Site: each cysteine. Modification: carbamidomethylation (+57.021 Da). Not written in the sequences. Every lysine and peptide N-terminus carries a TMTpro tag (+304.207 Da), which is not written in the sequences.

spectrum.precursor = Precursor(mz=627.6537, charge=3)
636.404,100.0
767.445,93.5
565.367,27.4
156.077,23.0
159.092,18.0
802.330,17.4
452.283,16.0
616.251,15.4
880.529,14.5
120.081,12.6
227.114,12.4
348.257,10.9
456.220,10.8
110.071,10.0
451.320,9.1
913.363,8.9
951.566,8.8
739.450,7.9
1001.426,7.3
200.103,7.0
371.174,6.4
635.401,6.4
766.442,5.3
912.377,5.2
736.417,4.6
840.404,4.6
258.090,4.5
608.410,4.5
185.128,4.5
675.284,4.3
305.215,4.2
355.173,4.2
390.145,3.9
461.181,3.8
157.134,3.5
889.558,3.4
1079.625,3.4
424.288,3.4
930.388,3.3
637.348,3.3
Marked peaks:
ion	m/z
y1 +H	156.077
y2 +A	227.114
y3 +Q	355.173
y4 +T	456.220
y5 +C	616.251
y6 +W	802.330
y7 +Q	930.388
y8 +A	1001.426
b1 +F	452.283
b2 +L	565.367
b3 +A	636.404
b4 +M	767.445
b5 +L	880.529
b6 +A	951.566
b7 +Q	1079.625
y7-H2O	912.377
y7-NH3	913.363
a1	424.288
a3	608.410
a4	739.450
internal LA-CO	157.134
internal LA	185.128
internal AQ	200.103
internal CTQ	390.145
internal CTQA	461.181
imm(H)	110.071
imm(F)	120.081
imm(W)	159.092
intact tag	305.215
Match: FLAMLAQWCTQAH
Estimated probability: 0.99
Competing matches: n/a
Modified residues: only the fixed ones | Mass error: -0.3 ppm | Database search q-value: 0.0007 | Protein match: F-box protein 41 (Fbxo41, A0A0G2K9A9) | Location: 601-613 | Observed mass: 1879.939 Da | Cleavage: one end was not made by the enzyme | Residues the ladder does not order: none

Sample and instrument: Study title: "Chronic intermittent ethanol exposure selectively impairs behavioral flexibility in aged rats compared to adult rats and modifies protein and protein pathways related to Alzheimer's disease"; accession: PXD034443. The analysed material came from Rattus norvegicus. Conditions of this sample: material: hippocampus; time: aged (70 weeks old at start); tmt mix: ethanol gavage and water gavage rats; fraction: 8. The digest was prepared with trypsin. The measurements were made on Q Exactive HF.